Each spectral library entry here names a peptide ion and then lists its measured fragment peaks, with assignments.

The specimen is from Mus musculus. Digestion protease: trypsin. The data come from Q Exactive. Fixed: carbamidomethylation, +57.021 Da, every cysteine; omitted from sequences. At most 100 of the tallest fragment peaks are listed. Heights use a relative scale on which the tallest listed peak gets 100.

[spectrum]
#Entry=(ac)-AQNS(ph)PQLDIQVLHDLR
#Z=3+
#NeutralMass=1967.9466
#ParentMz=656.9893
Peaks
m/z 120.081 intensiteit 13.2
m/z 129.102 intensiteit 14.6
m/z 129.633 intensiteit 9.5
m/z 133.102 intensiteit 14.0
m/z 133.850 intensiteit 10.0
m/z 136.061 intensiteit 52.0
m/z 152.058 intensiteit 15.3
m/z 172.072 intensiteit 13.9
m/z 175.118 intensiteit 13.6 <y1>
m/z 195.117 intensiteit 11.1
m/z 226.118 intensiteit 13.0 <int PQ>
m/z 242.113 intensiteit 16.8 <b2>
m/z 288.203 intensiteit 100.0 <y2>
m/z 295.140 intensiteit 11.1
m/z 330.058 intensiteit 12.3
m/z 346.803 intensiteit 10.2
m/z 429.178 intensiteit 10.0
m/z 458.834 intensiteit 11.0
m/z 540.289 intensiteit 22.2 <y4>
m/z 653.369 intensiteit 45.4 <y5>
m/z 752.437 intensiteit 17.9 <y6>
m/z 753.453 intensiteit 14.4
m/z 766.487 intensiteit 11.2
m/z 880.507 intensiteit 12.9 <y7>
m/z 993.576 intensiteit 15.0 <y8>
m/z 1108.599 intensiteit 19.0 <y9>
m/z 1221.706 intensiteit 17.9 <y10>
m/z 1743.747 intensiteit 16.8
Conf.: 0.99